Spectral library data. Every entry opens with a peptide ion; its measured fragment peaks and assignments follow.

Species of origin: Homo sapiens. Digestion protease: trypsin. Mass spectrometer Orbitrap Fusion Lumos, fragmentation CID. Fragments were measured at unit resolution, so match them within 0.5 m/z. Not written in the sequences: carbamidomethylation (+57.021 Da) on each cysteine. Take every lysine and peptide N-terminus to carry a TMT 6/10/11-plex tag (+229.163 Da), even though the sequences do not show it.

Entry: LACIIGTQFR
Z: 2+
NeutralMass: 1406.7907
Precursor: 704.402
Ion m/z;norm. int.;assignment
230.23;35;
315.20;24;a1
343.30;40;b1
414.19;32;b2
546.35;12;a3
574.27;51;b3
591.26;13;y5-NH3
608.38;60;y5
656.65;18;
658.79;17;
659.50;16;a4
672.40;15;
673.37;21;
682.45;57;
683.44;32;
686.30;16;
687.33;65;b4
688.51;20;b4 M+1
689.72;18;
692.61;15;
695.52;79;prec-H2O++
721.39;29;y6
800.48;58;b5
834.41;19;y7
845.94;17;
857.60;21;b6
958.53;18;b7
977.22;11;
978.47;21;
994.52;45;y8
1065.60;100;y9
1066.67;26;y9 M+1
1086.81;26;b8
1178.68;20;
1233.71;18;b9
1249.65;17;
1250.68;26;
1251.67;81;
1252.63;27;
1253.65;23;
Assignment confidence: firm, 99%